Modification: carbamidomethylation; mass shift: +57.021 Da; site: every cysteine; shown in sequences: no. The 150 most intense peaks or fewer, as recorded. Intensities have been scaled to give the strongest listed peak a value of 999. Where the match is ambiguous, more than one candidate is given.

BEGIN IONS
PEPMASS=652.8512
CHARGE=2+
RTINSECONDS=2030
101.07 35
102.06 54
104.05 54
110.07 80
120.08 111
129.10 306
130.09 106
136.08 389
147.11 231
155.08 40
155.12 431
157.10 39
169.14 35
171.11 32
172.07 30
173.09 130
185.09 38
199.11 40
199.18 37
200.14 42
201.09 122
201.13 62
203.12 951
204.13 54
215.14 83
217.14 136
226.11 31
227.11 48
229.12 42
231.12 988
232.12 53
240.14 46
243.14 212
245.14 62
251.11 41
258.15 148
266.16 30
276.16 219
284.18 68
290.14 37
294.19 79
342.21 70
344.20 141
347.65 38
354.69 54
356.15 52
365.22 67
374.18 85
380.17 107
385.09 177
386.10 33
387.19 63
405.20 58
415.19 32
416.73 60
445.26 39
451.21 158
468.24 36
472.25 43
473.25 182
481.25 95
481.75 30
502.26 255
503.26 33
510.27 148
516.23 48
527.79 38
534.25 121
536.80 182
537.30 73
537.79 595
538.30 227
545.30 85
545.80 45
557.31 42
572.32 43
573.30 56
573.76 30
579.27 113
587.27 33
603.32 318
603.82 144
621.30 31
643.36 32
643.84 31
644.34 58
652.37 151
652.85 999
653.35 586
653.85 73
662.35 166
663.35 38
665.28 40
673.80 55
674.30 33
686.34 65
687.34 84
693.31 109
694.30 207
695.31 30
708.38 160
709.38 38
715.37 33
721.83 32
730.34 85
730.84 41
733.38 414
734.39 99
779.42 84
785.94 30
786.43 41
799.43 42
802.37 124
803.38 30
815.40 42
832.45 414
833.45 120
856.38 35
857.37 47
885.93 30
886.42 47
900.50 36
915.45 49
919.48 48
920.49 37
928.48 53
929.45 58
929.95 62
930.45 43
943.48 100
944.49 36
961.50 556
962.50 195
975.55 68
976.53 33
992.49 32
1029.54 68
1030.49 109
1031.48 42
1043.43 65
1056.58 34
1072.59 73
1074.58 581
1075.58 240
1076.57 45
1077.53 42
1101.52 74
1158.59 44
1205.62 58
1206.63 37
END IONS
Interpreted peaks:
| m/z | ion |
|---|---|
| 102.06 | E immonium |
| 104.05 | M immonium |
| 129.10 | y1-H2O |
| 130.09 | y1-NH3 |
| 147.11 | y1 |
| 171.11 | internal-VA |
| 200.14 | internal-AK |
| 201.13 | internal-EV-CO |
| 203.12 | a2 |
| 204.13 | a2 iso1 |
| 215.14 | internal-IE-CO |
| 217.14 | internal-MI-CO |
| 229.12 | internal-EV |
| 231.12 | b2 |
| 232.12 | b2 iso1 |
| 243.14 | internal-IE |
| 245.14 | internal-MI |
| 258.15 | y2-H2O |
| 276.16 | y2 |
| 342.21 | internal-IEV |
| 344.20 | b3 |
| 374.18 | internal-MIE |
| 387.19 | y3-H2O |
| 405.20 | y3 |
| 416.73 | y7^2+ |
| 445.26 | a4 |
| 472.25 | y8-H2O^2+ |
| 473.25 | b4 |
| 481.25 | y8^2+ |
| 481.75 | y8^2+ iso1 |
| 516.23 | y4-H2O |
| 534.25 | y4 |
| 537.79 | y9^2+ |
| 538.30 | y9^2+ iso1 |
| 572.32 | b5 |
| 603.32 | y10^2+ |
| 603.82 | y10^2+ iso1 |
| 643.36 | b6 |
| 644.34 | precursor-NH3^2+ |
| 652.85 | precursor^2+ |
| 653.35 | precursor^2+ iso1 |
| 653.85 | precursor^2+ iso2 |
| 662.35 | y5 |
| 663.35 | y5 iso1 |
| 715.37 | y6-H2O |
| 733.38 | y6 |
| 734.39 | y6 iso1 |
| 832.45 | y7 |
| 833.45 | y7 iso1 |
| 900.50 | b8 |
| 943.48 | y8-H2O |
| 944.49 | y8-H2O iso1 |
| 961.50 | y8 |
| 962.50 | y8 iso1 |
| 1029.54 | b9 |
| 1056.58 | y9-H2O |
| 1074.58 | y9 |
| 1075.58 | y9 iso1 |
| 1158.59 | b10 |
| 1205.62 | y10 |
| 1206.63 | y10 iso1 |
Candidates, best first:
* VMIEVAKEEEK (99%)
Modified residues: none; Mass error: +14.2 ppm; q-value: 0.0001; From protein: Co-chaperonin GroES (groES, A0A2R7ZWK1); Protein's organism: Carnobacterium divergens; Measured neutral mass: 1303.688 Da; Residues the ladder does not order: none

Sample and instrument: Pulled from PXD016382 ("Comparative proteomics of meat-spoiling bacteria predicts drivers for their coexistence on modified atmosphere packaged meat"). Sample conditions: material: bacterial cells; medium: meat simulation medium; time: exponential growth phase. Digestion was done with trypsin. Instrument: Q Exactive HF-X; fragmentation: HCD.